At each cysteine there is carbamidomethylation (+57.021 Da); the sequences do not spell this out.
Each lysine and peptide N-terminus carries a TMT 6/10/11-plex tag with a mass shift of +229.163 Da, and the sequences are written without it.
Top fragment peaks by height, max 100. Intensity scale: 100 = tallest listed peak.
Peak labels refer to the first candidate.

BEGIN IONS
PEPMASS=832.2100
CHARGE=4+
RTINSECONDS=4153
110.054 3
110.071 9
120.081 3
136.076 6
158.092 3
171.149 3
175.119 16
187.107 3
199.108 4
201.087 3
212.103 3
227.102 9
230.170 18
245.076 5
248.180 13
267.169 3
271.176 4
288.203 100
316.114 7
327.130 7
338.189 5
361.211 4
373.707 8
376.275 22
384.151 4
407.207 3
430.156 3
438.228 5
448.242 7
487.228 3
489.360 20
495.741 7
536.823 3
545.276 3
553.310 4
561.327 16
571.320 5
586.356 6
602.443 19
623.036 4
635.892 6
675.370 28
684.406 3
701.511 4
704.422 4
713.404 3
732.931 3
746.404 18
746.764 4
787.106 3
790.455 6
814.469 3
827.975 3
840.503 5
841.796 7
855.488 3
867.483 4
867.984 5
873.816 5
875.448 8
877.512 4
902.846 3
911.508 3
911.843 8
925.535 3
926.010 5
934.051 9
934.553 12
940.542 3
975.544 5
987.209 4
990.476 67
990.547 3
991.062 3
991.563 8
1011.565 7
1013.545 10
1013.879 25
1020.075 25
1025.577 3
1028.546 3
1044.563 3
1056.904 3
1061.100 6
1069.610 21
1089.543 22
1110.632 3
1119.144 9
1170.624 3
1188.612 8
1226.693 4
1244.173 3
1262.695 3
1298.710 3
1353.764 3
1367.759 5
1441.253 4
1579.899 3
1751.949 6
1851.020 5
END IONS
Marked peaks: 175.119 (y(1)); 288.203 (y(2)); 571.320 (y(5)); 684.406 (y(6)); 840.503 (y(7)); 338.189 (y(9)^3+); 827.975 (y(13)^2+); 877.512 (y(14)^2+); 934.051 (y(15)^2+); 623.036 (y(15)^3+); 991.563 (y(16)^2+); 1020.075 (y(17)^2+); 1069.610 (y(18)^2+); 713.404 (y(18)^3+); 1119.144 (y(19)^2+); 361.211 (b(1)); 448.242 (b(2)); 561.327 (b(3)); 675.370 (b(4)); 746.404 (b(5)); 875.448 (b(6)); 990.476 (b(7)); 1089.543 (b(8)); 1188.612 (b(9)); 1013.545 (b(25)^3+); 158.092 (y(1)-17); 271.176 (y(2)-17); 553.310 (y(5)-18); 925.535 (y(15)-17^2+); 1011.565 (y(17)-17^2+); 1061.100 (y(18)-17^2+); 1110.632 (y(19)-17^2+); 201.087 (int AE); 245.076 (int ED); 316.114 (int AED); 430.156 (int NAED); 230.170 (cleaved tag); 934.553 (y(15)^2+ isotope); 1013.879 (b(25)^3+ isotope)
Peptide call: MSINAEDVVVGDLVEVKGGDRIPADLR
Estimated confidence: 99%
Error: -0.2 ppm; Intensity explained: 62%; From protein: Sodium/potassium-transporting ATPase subunit alpha-1 (Atp1a1, Q8VDN2); Location: 178-204; Protein's organism: Mus musculus; Order taken from the database: E15-G18, G19-D20, P23-D25

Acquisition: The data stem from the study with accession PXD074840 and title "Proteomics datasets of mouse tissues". Sample organism: Mus musculus. Sample details: strain: C57BL/6N; sex: male and female mixed in TMT set. Protease used: trypsin. Setup: Orbitrap Exploris 240, HCD.